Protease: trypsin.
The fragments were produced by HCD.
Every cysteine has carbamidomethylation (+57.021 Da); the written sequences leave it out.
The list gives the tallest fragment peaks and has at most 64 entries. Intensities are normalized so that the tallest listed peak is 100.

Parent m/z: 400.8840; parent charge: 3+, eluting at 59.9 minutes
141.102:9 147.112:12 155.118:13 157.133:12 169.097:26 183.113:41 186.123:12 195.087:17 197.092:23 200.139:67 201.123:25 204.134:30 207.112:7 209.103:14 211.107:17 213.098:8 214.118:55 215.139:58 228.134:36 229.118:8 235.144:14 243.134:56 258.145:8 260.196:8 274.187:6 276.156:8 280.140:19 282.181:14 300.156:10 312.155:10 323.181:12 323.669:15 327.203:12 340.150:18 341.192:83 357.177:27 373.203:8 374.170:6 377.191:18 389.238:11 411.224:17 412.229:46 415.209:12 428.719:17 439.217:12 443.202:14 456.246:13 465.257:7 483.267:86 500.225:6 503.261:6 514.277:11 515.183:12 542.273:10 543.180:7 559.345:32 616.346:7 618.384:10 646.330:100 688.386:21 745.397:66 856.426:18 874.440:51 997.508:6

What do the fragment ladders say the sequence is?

Taking the precursor at m/z 400.8840 with its charge of 3+, we get a neutral mass of 1199.630 Da.

From the C-terminus, the y series, with water plus one proton (19.018) as its origin:
y1 147.112: +128.094 = K
y2 204.134: +57.022 = G
y3 341.192: +137.058 = H
y4 412.229: +71.037 = A
y5 483.267: +71.038 = A
y6 646.330: +163.063 = Y
y7 745.397: +99.067 = V
y8 874.440: +129.043 = E
MH+ - last y ion: 326.20 = a stretch that the mass alone does not identify

Starting from a proton (1.007), the b series reads from the N-terminus:
b2 214.118: +213.111 = a gap, perhaps G + R, or N + V
b3 327.203: +113.085 = L/I
b4 456.246: +129.043 = E
b? 997.508: +541.262 = a stretch that the mass alone does not identify
MH+ less water exceeds the last b ion by 185.12, corresponding to a gap, perhaps G + K

Together the steps give {213.111}LEVYAAHGK, with each open stretch written as its mass. Any L could be I.

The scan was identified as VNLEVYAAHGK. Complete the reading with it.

213.111: VN, 213.111 by calculation
Whole peptide: calculated 1199.630 Da, measured 1199.630.

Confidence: very high
Annotated peaks:
y1 147.11
a2 186.12
int. HG 195.09
b2-NH3 197.09
int. NL-CO 200.14
int. EV-CO 201.12
y2 204.13
int. AH 209.10
int. EV-H2O 211.11
b2 214.12
int. LE-CO 215.14
int. NL 228.13
int. EV 229.12
int. LE 243.13
int. AAH 280.14
y3-H2O 323.18
y6^2 323.67
b3 327.20
y3 341.19
int. NLE 357.18
y7^2 373.20
y4 412.23
y8-H2O^2 428.72
b4-NH3 439.22
int. YAAH 443.20
b4 456.25
y5 483.27
y6 646.33
y7 745.40
y8-H2O 856.43
y8 874.44
b9 997.51